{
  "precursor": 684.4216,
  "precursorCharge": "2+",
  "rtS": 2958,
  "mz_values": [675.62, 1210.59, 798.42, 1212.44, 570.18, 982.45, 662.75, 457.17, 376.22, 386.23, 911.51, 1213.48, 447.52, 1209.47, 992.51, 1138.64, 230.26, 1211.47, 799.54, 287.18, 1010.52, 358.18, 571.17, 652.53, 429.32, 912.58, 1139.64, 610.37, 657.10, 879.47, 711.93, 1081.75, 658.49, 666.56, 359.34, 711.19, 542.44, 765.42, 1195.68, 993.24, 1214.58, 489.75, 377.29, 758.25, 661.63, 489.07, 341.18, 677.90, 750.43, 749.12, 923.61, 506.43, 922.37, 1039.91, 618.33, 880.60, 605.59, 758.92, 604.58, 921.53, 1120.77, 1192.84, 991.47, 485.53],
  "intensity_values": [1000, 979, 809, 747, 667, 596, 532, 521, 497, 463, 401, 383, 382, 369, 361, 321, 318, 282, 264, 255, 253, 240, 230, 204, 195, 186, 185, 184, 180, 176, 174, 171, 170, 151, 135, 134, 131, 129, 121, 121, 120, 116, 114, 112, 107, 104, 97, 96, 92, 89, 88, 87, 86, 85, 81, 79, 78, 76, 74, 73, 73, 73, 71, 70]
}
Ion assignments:
* 376.22 = y1 +K(tmt)
* 610.37 = y3 +YA
* 798.42 = y5 +ST
* 911.51 = y6 +I
* 982.45 = y7 +A
* 1081.75 = y8 +V
* 287.18 = b1 +(tmt)-G
* 386.23 = b2 +V
* 457.17 = b3 +A
* 921.53 = b7
* 992.51 = b8 +A
* 358.18 = a2 or y1-H2O
* 429.32 = a3 or y2-H2O
* 675.62 = prec-H2O++
* 377.29 = y1 isotope
* 799.54 = y5 isotope
* 912.58 = y6 isotope
Rank 1: (tmt)-GVAISTYAK(tmt)
Probability correct: 99%
PTMs: a TMT 6/10/11-plex tag on the N-terminus and a TMT 6/10/11-plex tag on K9 | Mass error: +4.4 ppm | Bonds covered: 7 of 8 | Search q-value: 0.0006

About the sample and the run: Species listed for the study: Homo sapiens and Mus musculus. Experimental condition: material: hippocampus; tmt channels: Ubqln2 knockout and wild type littermates mixed; method: TMT10-plex SPS-MS3, Orbitrap Fusion; fraction: 2. Proteolysis: trypsin. Method used for fragmentation: CID. Low-resolution MS/MS; allow 0.5 m/z on fragment masses.